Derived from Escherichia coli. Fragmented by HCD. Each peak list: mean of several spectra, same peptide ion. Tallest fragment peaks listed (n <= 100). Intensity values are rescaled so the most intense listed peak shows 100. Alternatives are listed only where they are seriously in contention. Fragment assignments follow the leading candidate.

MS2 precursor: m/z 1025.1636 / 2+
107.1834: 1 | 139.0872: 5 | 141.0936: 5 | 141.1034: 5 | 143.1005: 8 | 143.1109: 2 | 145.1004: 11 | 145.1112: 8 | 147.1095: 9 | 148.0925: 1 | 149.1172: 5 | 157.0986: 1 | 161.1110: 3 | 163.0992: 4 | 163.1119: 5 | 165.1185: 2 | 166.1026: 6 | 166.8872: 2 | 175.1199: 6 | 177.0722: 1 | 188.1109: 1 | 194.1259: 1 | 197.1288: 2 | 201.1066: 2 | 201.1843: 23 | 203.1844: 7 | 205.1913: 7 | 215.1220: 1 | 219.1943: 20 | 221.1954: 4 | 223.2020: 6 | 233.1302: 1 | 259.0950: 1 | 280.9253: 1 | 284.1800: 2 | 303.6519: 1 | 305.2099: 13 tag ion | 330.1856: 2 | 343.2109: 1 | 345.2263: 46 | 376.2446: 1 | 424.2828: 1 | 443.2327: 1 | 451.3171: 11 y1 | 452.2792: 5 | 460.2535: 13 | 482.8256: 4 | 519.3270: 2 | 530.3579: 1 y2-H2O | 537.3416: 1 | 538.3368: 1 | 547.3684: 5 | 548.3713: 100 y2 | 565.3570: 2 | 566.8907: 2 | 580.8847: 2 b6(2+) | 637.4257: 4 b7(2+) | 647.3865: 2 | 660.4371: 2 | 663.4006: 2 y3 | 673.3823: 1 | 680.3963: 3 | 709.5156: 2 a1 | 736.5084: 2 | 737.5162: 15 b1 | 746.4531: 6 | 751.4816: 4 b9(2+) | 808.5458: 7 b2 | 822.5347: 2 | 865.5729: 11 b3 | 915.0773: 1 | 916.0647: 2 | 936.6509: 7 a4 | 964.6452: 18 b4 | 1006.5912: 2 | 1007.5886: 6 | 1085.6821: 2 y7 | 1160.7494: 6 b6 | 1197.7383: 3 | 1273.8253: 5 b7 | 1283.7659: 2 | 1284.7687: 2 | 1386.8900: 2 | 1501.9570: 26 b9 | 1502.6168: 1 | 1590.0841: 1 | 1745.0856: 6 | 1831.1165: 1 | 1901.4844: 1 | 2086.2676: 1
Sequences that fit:
* [iTRAQ8plex]-K[iTRAQ8plex]AGVPVLIDPK[iTRAQ8plex], probability 0.99
Chemical formula: C74[13C]21H165N22[15N]3O23
Theoretical neutral mass: 2048.3126 Da
Protein: Bifunctional protein HldE (hldE, P76658)
Protein positions: 169-179
Order not shown by the fragments: P5-V6